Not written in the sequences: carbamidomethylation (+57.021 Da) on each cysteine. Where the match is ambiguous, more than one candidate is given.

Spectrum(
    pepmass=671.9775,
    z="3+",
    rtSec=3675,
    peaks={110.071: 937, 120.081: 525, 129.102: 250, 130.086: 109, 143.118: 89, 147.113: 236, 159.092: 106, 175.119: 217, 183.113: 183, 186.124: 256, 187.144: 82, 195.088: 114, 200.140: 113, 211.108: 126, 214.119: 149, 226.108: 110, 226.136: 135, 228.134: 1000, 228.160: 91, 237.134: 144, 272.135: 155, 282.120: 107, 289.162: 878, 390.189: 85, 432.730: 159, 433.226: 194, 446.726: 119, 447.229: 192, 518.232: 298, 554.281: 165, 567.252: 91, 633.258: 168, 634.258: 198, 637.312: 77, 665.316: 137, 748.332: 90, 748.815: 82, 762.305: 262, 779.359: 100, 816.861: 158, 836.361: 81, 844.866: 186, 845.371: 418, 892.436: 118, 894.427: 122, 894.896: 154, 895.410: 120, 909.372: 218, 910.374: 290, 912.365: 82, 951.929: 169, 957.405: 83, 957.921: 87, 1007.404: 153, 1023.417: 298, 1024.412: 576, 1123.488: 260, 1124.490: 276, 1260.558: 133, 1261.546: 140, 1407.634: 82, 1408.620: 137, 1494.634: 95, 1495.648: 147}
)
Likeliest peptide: INVGHSFHVNFEDNDNR - almost certain, 99%
Modified residues: none; Chemical formula: C86H124N28O29; Monoisotopic mass: 2012.9089 Da; Precursor mass error: +0.9 ppm; Share of listed intensity explained: 47%; Bond coverage: 9 of 16; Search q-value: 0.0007; Protein match: Carbonic anhydrase 1 (CA1, P00915); Location: 61-77; Specificity: one end was not made by the enzyme; Order not fixed by the main ion series: I1-N2, V3-H8, N14-D15
Peak labels: 228.134 (b2); 110.071 (immonium H); 289.162 (y2); 120.081 (immonium F); 518.232 (y4); 1023.417 (y8); 762.305 (y6); 186.124 (internal NV-CO); 909.372 (y7); 175.119 (y1); 633.258 (y5); 272.135 (y2-NH3); 214.119 (internal NV); 237.134 (internal HV); 211.108 (b2-NH3); 446.726 (b8^2+); 892.436 (b8); 195.088 (internal GH); 200.140 (a2); 282.120 (internal GHS)

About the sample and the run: This sample is of Homo sapiens origin. Conditions of this sample: material: hemodialysis membrane eluate; clinical group: end stage renal disease; treatment: hemodialysis; extract: chaotropic buffer elution; time: day 9; method: Orbitrap Exploris 480 with FAIMS. Digestion of the proteins employed trypsin. Fragmented using HCD.